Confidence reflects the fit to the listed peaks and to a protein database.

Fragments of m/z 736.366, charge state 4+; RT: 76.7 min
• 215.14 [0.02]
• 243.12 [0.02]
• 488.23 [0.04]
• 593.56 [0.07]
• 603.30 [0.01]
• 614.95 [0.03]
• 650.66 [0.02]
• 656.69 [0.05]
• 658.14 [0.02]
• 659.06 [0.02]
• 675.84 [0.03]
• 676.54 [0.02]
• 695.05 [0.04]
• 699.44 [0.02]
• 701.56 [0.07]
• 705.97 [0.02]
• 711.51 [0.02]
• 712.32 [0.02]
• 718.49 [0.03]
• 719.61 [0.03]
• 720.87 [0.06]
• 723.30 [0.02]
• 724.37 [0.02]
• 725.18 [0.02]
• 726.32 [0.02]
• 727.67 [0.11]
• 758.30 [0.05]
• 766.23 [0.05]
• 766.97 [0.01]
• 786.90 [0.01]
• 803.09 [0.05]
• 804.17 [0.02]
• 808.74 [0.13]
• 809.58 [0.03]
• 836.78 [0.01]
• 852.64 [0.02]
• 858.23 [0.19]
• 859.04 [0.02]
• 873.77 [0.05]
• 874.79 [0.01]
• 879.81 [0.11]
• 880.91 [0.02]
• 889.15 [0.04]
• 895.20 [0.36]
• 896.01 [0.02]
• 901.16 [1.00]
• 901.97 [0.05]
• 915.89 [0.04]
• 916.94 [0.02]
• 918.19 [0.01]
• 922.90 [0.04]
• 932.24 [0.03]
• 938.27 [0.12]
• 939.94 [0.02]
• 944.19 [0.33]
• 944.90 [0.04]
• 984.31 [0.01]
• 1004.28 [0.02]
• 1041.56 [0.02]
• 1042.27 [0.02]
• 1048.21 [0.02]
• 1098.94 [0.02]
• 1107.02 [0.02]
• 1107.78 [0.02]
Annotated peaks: 901.16 y23(3+), 895.20 y23-H2O(3+) or y23-NH3(3+), 944.19 y24(3+), 858.23 y15(2+), 808.74 y14(2+), 938.27 y24-NH3(3+) or y24-H2O(3+), 879.81 b15(2+), 593.56 y10(2+), 701.56 y12(2+), 766.23 y20(3+), 488.23 y4, 614.95 b10(2+), 243.12 b2
Match: IEEM[Oxidation]QTIDHDVTISEVRDIVDEAIR
Confidence in the match: confident
PTMs: oxidation on M4; Theoretical neutral mass: 2941.4339 Da; Share of listed intensity explained: 66%; Bonds covered: 8 of 24; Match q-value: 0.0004; Organism: Butyrivibrio fibrisolvens; Order not fixed by the main ion series: E3-Q5, T6-D10, T12-I13, S14-E15, V16-D21, E22-R25

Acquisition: The proteins were cleaved with trypsin. Fragmentation was carried out by CID. Expect fragment mass errors of up to 0.5 m/z.